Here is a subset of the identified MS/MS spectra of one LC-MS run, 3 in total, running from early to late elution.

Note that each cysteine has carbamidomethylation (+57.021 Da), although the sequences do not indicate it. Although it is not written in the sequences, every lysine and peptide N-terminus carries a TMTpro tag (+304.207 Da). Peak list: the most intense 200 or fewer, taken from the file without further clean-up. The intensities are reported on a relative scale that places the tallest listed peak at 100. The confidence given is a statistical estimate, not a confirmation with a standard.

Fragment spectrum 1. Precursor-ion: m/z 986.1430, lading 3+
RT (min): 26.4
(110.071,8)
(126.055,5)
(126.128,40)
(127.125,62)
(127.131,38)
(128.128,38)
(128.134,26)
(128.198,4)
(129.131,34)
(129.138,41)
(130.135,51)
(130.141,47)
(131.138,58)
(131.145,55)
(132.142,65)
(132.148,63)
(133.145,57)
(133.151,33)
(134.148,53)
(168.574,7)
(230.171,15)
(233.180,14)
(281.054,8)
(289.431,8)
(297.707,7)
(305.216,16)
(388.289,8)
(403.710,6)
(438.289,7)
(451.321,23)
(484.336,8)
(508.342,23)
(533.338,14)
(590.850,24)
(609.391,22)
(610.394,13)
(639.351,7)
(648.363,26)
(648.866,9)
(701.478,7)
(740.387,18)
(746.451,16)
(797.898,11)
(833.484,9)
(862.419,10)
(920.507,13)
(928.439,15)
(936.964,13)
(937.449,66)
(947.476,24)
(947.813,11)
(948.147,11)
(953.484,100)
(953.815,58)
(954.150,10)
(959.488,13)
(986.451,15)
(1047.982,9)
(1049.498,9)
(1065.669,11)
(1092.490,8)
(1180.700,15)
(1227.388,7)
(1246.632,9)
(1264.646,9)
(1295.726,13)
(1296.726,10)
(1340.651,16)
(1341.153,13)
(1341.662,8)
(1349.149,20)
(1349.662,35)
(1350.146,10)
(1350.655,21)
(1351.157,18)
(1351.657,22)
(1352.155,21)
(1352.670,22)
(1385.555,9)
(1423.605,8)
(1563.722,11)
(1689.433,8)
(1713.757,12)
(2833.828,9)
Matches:
- GRKDDDS[Phospho]DDESQSSHTGK: 0.99
Intensity explained: 69%
Bonds covered: 10 of 17
Explained peaks: Imm-H = 110.071; tag reporter = 126.128; tag reporter = 127.125; tag reporter = 127.131; tag reporter = 128.128; tag reporter = 128.134; tag reporter = 129.131; tag reporter = 129.138; tag reporter = 130.135; tag reporter = 130.141; tag reporter = 131.138; tag reporter = 131.145; tag reporter = 132.142; tag reporter = 132.148; tag reporter = 133.145; tag reporter = 133.151; tag reporter = 134.148; cleaved tag = 305.216; y_1 = 451.321; y_2 = 508.342; b_4++ = 533.338; b_5++ = 590.850; y_3 = 609.391; y_3 isotope = 610.394; b_6++ = 648.363; b_6++ isotope = 648.866; b_8-H3PO4++ = 740.387; y_4 = 746.451; b_9-H3PO4++ = 797.898; y_5 = 833.484; b_10-H3PO4++ = 862.419; y_6 = 920.507; precursor-H3PO4+++ = 953.484; precursor-H3PO4+++ isotope = 953.815; precursor-H3PO4+++ 2nd isotope = 954.150; b_4 = 1065.669; b_5 = 1180.700; y_9-H2O = 1246.632; y_9 = 1264.646; b_6 = 1295.726; b_6 isotope = 1296.726; y_12-H3PO4 = 1563.722

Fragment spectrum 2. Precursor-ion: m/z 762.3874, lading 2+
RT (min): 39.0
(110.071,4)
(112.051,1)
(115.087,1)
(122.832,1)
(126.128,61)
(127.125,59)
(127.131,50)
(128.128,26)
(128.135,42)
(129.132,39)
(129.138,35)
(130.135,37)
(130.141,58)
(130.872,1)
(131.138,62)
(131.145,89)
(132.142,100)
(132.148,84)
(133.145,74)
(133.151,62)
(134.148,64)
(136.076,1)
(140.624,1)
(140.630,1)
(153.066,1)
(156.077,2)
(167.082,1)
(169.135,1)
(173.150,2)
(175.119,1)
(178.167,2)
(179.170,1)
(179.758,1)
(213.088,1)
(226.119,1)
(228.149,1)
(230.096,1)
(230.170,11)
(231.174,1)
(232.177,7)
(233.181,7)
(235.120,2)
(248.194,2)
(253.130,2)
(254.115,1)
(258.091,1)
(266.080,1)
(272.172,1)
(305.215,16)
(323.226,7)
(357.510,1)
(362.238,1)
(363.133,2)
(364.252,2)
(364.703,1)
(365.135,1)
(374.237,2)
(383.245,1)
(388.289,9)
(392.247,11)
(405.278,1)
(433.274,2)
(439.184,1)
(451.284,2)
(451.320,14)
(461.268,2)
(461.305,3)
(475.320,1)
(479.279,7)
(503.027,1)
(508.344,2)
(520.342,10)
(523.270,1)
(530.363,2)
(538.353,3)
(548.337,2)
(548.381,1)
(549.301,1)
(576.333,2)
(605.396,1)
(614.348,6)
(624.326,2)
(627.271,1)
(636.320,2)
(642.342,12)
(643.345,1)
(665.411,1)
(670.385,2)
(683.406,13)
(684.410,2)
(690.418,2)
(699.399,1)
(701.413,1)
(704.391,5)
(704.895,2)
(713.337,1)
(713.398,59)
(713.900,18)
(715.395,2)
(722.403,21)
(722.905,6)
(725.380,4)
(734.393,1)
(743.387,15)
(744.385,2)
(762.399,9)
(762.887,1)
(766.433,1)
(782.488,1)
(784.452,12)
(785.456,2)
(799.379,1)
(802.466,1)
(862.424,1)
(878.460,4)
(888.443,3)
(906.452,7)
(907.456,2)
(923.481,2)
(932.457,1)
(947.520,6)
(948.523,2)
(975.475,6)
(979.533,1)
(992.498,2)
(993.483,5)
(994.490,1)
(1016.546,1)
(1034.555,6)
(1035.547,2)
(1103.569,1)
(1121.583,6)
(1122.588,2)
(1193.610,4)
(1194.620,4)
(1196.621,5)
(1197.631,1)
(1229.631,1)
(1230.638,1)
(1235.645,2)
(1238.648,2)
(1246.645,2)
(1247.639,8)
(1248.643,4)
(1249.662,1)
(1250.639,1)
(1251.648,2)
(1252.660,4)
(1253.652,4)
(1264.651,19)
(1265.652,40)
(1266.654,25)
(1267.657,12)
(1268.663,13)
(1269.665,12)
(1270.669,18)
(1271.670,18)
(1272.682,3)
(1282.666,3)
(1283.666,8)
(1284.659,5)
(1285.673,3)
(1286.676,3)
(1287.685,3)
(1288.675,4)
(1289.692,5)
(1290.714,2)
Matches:
- SSYTYS[Phospho]K: 0.95
Intensity explained: 73%
Bonds covered: 6 of 6
Explained peaks: tag reporter = 126.128; tag reporter = 127.125; tag reporter = 127.131; tag reporter = 128.128; tag reporter = 128.135; tag reporter = 129.132; tag reporter = 129.138; tag reporter = 130.135; tag reporter = 130.141; tag reporter = 131.138; tag reporter = 131.145; tag reporter = 132.142; tag reporter = 132.148; tag reporter = 133.145; tag reporter = 133.151; tag reporter = 134.148; Imm-Y = 136.076; cleaved tag = 305.215; a_1 = 364.252; b_1 = 392.247; a_2 = 451.284; y_1 = 451.320; b_2-H2O = 461.268; b_2 = 479.279; y_2-H3PO4 = 520.342; a_3 = 614.348; b_3-H2O = 624.326; b_3 = 642.342; b_3 isotope = 643.345; y_3-H3PO4 = 683.406; y_3-H3PO4 isotope = 684.410; precursor-H3PO4++ = 713.398; precursor-H3PO4++ isotope = 713.900; a_4 = 715.395; b_4-H2O = 725.380; b_4 = 743.387; b_4 isotope = 744.385; y_4-H3PO4 = 784.452; y_4-H3PO4 isotope = 785.456; a_5 = 878.460; b_5-H2O = 888.443; b_5 = 906.452; b_5 isotope = 907.456; y_5-H3PO4 = 947.520; y_5-H3PO4 isotope = 948.523; b_6-H3PO4 = 975.475; y_6-H3PO4 = 1034.555

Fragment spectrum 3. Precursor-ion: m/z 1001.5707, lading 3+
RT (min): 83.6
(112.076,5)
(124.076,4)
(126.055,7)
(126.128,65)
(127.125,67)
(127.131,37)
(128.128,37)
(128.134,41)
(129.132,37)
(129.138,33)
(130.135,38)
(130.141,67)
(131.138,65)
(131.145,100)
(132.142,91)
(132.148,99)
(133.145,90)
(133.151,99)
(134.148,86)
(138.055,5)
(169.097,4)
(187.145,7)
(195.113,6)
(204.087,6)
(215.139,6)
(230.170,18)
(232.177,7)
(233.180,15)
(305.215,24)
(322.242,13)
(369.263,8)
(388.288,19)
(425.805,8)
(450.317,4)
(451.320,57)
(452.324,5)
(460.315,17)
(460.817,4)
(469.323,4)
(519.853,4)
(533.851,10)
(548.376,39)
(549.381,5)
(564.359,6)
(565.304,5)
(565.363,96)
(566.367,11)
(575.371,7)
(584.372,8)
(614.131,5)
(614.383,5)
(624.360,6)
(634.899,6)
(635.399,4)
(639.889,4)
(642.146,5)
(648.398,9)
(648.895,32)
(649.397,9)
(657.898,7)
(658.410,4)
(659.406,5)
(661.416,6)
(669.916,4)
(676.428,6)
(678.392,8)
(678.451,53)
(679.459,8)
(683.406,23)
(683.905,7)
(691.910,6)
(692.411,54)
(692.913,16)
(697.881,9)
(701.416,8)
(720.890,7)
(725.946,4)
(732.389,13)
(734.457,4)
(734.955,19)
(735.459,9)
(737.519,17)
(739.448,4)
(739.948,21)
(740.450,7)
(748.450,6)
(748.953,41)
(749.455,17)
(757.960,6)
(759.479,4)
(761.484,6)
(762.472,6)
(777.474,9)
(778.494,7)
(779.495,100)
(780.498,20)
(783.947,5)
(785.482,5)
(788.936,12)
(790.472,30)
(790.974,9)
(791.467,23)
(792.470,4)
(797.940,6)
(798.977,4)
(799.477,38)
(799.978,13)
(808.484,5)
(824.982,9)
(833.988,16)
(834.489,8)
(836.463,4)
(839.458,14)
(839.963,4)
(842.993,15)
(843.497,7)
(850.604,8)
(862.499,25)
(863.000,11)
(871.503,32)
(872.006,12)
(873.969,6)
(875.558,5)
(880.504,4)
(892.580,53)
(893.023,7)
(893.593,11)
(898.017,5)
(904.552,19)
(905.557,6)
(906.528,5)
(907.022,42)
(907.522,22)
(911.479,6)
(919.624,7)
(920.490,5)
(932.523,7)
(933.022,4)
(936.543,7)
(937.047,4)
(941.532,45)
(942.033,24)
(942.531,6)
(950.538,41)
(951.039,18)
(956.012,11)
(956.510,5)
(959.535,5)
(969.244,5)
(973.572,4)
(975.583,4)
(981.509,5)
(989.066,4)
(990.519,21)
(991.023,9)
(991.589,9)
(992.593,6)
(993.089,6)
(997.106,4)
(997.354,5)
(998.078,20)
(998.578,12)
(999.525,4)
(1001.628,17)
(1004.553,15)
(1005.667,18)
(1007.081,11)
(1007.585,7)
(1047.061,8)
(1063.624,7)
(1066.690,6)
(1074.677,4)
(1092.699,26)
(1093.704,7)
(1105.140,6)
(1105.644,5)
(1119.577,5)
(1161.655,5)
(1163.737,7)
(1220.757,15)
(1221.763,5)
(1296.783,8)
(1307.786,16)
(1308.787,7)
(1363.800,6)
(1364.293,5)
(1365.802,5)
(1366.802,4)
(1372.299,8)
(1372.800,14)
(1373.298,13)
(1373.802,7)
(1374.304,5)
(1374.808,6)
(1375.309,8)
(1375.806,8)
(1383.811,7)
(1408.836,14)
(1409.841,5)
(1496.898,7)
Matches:
- KLS[Phospho]FTESLTSGASLLTLNK: 0.99
Intensity explained: 71%
Bonds covered: 14 of 18
Explained peaks: tag reporter = 126.128; tag reporter = 127.125; tag reporter = 127.131; tag reporter = 128.128; tag reporter = 128.134; tag reporter = 129.132; tag reporter = 129.138; tag reporter = 130.135; tag reporter = 130.141; tag reporter = 131.138; tag reporter = 131.145; tag reporter = 132.142; tag reporter = 132.148; tag reporter = 133.145; tag reporter = 133.151; tag reporter = 134.148; int. LT-CO = 187.145; int. LT = 215.139; cleaved tag = 305.215; b_1++ = 369.263; b_2++ = 425.805; y_1 = 451.320; y_1 isotope = 452.324; b_3-H3PO4++ = 460.315; b_3-H3PO4++ isotope = 460.817; b_4-H3PO4++ = 533.851; y_2 = 565.363; y_2 isotope = 566.367; b_5-H3PO4++ = 584.372; b_5-H2O++ = 624.360; b_6-H3PO4++ = 648.895; b_6-H3PO4++ isotope = 649.397; y_3-NH3 = 661.416; y_3 = 678.451; y_3 isotope = 679.459; b_7-H3PO4++ = 692.411; b_7-H3PO4++ isotope = 692.913; b_6++ = 697.881; b_7-H2O++ = 732.389; b_1 = 737.519; b_8-H3PO4++ = 748.953; b_8-H3PO4++ isotope = 749.455; y_4-H2O = 761.484; y_4-NH3 = 762.472; y_4 = 779.495; y_4 isotope = 780.498; b_8-H2O++ = 788.936; b_8++ = 797.940; b_9-H3PO4++ = 799.477; b_9-H3PO4++ isotope = 799.978; b_9-H2O++ = 839.458; b_9-H2O++ isotope = 839.963; b_10-H3PO4++ = 842.993; b_10-H3PO4++ isotope = 843.497; b_2 = 850.604; b_11-H3PO4++ = 871.503; b_11-H3PO4++ isotope = 872.006; y_5-NH3 = 875.558; y_5 = 892.580; b_12-H3PO4++ = 907.022; b_12-H3PO4++ isotope = 907.522; b_11-H2O++ = 911.479; b_3-H3PO4 = 919.624; b_11++ = 920.490; b_13-H3PO4++ = 950.538; b_13-H3PO4++ isotope = 951.039; b_12++ = 956.012; b_12++ isotope = 956.510; b_13-H2O++ = 990.519; b_13-H2O++ isotope = 991.023; b_13++ = 999.525; y_6 = 1005.667; b_14-H3PO4++ = 1007.081; b_14-H3PO4++ isotope = 1007.585; b_14-H2O++ = 1047.061; b_15-H3PO4++ = 1063.624; b_4-H3PO4 = 1066.690; y_7-H2O = 1074.677; y_7 = 1092.699; y_7 isotope = 1093.704; y_8 = 1163.737; y_9 = 1220.757; y_9 isotope = 1221.763; b_6-H3PO4 = 1296.783; y_10 = 1307.786; y_10 isotope = 1308.787; b_7-H3PO4 = 1383.811; y_11 = 1408.836; y_11 isotope = 1409.841; b_8-H3PO4 = 1496.898

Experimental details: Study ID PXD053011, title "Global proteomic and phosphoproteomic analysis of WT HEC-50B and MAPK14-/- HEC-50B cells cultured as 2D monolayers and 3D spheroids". The origin of the sample is Homo sapiens. Conditions of this sample: strain: HEC-50B; material: cells; time: 12 days culture; extract: phosphopeptides (Fe-NTA enrichment); mixed conditions: wild type and MAPK14 knockout, 2D monolayer and 3D spheroid; fraction: 3. Proteins were proteolysed with trypsin. Instrument: Orbitrap Exploris 480, HCD.